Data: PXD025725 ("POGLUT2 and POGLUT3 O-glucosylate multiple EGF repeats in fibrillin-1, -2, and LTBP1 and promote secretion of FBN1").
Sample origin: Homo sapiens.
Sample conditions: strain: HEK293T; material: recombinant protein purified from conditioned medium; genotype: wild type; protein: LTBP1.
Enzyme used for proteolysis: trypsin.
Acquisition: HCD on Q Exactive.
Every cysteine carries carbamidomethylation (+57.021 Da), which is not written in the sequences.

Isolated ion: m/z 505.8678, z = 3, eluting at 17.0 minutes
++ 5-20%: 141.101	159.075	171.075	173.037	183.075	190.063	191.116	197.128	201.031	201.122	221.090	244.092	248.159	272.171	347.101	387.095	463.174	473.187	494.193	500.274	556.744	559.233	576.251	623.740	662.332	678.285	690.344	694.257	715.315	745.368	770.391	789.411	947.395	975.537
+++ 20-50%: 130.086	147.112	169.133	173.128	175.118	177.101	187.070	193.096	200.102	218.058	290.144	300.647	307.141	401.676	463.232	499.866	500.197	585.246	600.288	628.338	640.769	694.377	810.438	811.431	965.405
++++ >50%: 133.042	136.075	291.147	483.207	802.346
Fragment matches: {"130.086": "y1-17", "133.042": "a1", "136.075": "imm. Y", "147.112": "y1", "159.075": "internal GE-28", "187.070": "internal GE", "190.063": "a2", "218.058": "b2", "244.092": "internal GEG", "300.647": "y5^2", "307.141": "y2", "347.101": "b3", "401.676": "y7^2", "463.232": "y4", "483.207": "y8^2", "499.866": "precursor-18^3", "500.197": "precursor-17^3", "556.744": "y9^2", "576.251": "y10-18^2", "585.246": "y10^2", "600.288": "y5", "640.769": "y11-18^2", "678.285": "y12^2", "715.315": "y6", "802.346": "y7", "947.395": "y8-18", "965.405": "y8"}
Shortlist:
* CGEGFYSDHGVCK (confidence 0.99)
PTMs: only the fixed ones; Molecular formula: C63H90N18O22S2; Theoretical neutral mass: 1514.5918 Da; Cleavages seen: 11 of 12; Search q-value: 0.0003; Protein: Extracellular matrix organizing protein FRAS1 (FRAS1, Q86XX4); Location: 641-653; Stretches of unproven order: G10-V11